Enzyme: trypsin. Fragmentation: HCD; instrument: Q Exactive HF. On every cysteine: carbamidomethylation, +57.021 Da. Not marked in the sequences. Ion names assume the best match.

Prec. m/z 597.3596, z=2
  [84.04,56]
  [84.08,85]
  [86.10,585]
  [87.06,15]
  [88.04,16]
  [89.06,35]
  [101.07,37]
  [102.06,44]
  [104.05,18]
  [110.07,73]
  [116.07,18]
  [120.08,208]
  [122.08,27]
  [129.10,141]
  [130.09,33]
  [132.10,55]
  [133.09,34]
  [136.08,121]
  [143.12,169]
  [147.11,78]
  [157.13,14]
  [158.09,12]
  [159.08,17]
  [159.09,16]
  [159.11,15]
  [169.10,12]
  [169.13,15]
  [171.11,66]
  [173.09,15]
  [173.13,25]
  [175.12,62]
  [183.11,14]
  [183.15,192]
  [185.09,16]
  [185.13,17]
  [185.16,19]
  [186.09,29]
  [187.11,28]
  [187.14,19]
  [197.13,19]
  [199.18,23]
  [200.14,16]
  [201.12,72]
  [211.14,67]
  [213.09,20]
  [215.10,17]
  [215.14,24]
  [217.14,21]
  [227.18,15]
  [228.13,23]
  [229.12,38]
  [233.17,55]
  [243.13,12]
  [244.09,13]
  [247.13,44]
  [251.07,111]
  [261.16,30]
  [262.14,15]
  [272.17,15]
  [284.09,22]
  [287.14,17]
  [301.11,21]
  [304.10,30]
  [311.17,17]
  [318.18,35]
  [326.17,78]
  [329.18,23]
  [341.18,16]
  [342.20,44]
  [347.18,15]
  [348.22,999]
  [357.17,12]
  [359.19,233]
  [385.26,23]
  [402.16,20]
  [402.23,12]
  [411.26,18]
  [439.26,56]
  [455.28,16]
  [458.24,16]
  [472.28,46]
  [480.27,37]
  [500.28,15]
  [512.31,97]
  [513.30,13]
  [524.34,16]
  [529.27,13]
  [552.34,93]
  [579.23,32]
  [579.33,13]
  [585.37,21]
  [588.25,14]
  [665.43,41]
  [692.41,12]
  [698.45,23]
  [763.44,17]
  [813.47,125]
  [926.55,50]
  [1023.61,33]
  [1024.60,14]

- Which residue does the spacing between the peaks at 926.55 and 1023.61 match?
  Measured gap 97.06 versus residue mass 97.05: a match to proline (P).

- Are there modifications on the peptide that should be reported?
  The answer is no.

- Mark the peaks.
  imm. K-NH3 (84.08), imm. L/I (86.10), imm. D (88.04), y1-H2O+ (129.10), y1-NH3+ (130.09), a2+ (143.12), y1+ (147.11), b2+ (171.11), y2+ (262.14), internal PID (326.17), y3-H2O+ (341.18), internal IDL (342.20), y3+ (359.19), internal PIDL (439.26), internal IDLL (455.28), y4+ (472.28), y9++ (512.31), internal PIDLL (552.34), y5+ (585.37), internal PIDLLI (665.43), y6+ (698.45), y7+ (813.47), y8+ (926.55), y9+ (1023.61)

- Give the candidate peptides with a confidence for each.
  AVPIDLLIPDK - confident

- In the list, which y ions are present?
  y1, y2, y3, y4, y5, y6, y7, y8 and y9.

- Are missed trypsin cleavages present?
  Count: 0.